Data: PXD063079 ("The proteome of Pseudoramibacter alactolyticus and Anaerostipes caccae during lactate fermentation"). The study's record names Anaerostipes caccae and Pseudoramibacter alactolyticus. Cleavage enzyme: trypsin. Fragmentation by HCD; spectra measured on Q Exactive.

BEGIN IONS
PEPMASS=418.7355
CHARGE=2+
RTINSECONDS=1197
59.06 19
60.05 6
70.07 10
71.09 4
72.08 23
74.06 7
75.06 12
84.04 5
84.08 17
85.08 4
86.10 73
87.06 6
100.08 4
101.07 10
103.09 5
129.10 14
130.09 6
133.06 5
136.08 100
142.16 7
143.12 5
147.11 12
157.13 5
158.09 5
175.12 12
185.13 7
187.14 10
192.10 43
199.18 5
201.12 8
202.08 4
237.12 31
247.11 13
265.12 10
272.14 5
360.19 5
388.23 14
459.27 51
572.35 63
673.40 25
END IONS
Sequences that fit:
#1 YTLAVNR (confidence 99%)
PTMs: none; Precursor mass error: +1.5 ppm; Matched intensity: 68%; Protein: Single-stranded DNA-binding protein (ANACAC_02159, B0MFR0); Residues: 30-36; Protein's organism: Anaerostipes caccae; Order taken from the database: V5-N6
Peaks accounted for: {"Imm-V": 72.08, "Imm-T": 74.06, "Imm-L/I": 86.10, "Imm-N": 87.06, "Imm-Y": 136.08, "internal LA-CO": 157.13, "y1-NH3": 158.09, "y1": 175.12, "internal LA": 185.13, "a2": 237.12, "b2-H2O": 247.11, "b2": 265.12, "y2-NH3": 272.14, "b3-H2O": 360.19, "y3": 388.23, "y4": 459.27, "y5": 572.35, "y6": 673.40}